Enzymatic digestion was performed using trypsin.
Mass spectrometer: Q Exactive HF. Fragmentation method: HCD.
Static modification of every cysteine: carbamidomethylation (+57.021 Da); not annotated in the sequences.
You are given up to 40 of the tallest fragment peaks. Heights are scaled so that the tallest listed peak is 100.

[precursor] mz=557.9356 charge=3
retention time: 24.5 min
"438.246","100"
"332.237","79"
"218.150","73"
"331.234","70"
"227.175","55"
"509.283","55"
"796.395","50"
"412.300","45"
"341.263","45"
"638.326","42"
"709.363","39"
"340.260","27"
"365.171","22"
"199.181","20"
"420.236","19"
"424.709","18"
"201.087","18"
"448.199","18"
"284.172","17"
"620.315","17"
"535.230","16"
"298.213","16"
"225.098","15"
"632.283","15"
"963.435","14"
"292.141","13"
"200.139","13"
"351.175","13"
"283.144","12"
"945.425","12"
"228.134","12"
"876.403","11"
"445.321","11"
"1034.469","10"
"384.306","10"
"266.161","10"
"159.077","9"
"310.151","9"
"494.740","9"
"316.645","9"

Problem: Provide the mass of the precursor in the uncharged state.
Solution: From (m/z − 1.00728) × 3 we get 1670.785 Da.

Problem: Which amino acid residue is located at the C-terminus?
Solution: Lysine (K)

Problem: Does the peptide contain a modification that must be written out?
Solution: The answer is no.

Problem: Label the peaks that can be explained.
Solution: SA internal (159.077), AE internal (201.087), HS internal (225.098), y2-H2O (266.161), a2 (283.144), y2 (284.172), PGH internal (292.141), b5 2+ (316.645), b6 2+ (365.171), y4-H2O (420.236), y4 (438.246), b3 (448.199), y5 (509.283), b4 (535.230), y6-H2O (620.315), b5 (632.283), y6 (638.326), y7 (709.363), y8 (796.395), b7 (876.403), b8-H2O (945.425), b8 (963.435), b9 (1034.469)

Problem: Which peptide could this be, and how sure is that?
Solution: FYHSPPFSAEAPGHK
Confidence: 0.99
Lower-ranked matches: none in contention

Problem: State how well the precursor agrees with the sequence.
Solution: Taking 557.9353 as the calculated m/z, the error equals +0.5 ppm.

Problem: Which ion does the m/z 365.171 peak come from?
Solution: You are looking at b6 2+ at m/z 365.171, which corresponds to the first 6 residues (FYHSPP), charge 2+.

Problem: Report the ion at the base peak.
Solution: m/z 438.246, ion y4, the last 4 residues (PGHK), charge 1+.